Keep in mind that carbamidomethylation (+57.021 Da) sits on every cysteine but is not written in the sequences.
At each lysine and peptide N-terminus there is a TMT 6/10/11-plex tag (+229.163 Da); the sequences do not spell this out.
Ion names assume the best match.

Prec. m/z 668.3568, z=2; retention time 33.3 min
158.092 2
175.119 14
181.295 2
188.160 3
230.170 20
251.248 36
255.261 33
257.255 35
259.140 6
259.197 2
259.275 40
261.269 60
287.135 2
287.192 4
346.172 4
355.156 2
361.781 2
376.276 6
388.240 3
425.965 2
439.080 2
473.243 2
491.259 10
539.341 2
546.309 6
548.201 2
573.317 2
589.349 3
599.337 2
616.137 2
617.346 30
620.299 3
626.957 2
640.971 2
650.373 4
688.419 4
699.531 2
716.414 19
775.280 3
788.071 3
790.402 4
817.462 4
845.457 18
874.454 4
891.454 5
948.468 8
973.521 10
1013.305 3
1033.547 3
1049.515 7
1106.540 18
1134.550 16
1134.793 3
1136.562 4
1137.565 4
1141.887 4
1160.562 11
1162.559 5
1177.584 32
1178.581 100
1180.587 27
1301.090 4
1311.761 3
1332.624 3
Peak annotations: 158.092 y1-NH3; 175.119 y1; 230.170 intact tag; 259.140 y2-NH3; 259.197 a1; 287.192 b1; 346.172 y3-NH3; 388.240 b2; 473.243 y4-H2O; 491.259 y4; 546.309 b4; 589.349 a5; 599.337 b5-H2O; 617.346 b5; 620.299 y5; 688.419 a6; 716.414 b6; 790.402 y7; 817.462 a7; 845.457 b7; 891.454 y8; 948.468 y9; 973.521 b8; 1049.515 y10
Peptide: GTGTAVEQSTR (0.99)
Calculated mass: 1334.6993 Da; Precursor mass error: -0.2 ppm; Cleavages seen: 9 of 10; Protein's organism: Mytilus galloprovincialis; Precursor neutral mass: 1334.699 Da; Residues whose order the peaks leave open: S9-T10

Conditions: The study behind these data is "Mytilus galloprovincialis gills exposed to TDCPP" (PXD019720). Taxon: Mytilus galloprovincialis. Experimental condition: run type: fraction series; material: gills; mixed conditions: control, solvent control (acetone) and TDCPP 10 µg/L at 7 and 28 days; extract: high pH reversed-phase peptide fraction; fraction: fraction 1. Digestion protease: trypsin. Note that the instrument was LTQ Orbitrap Elite.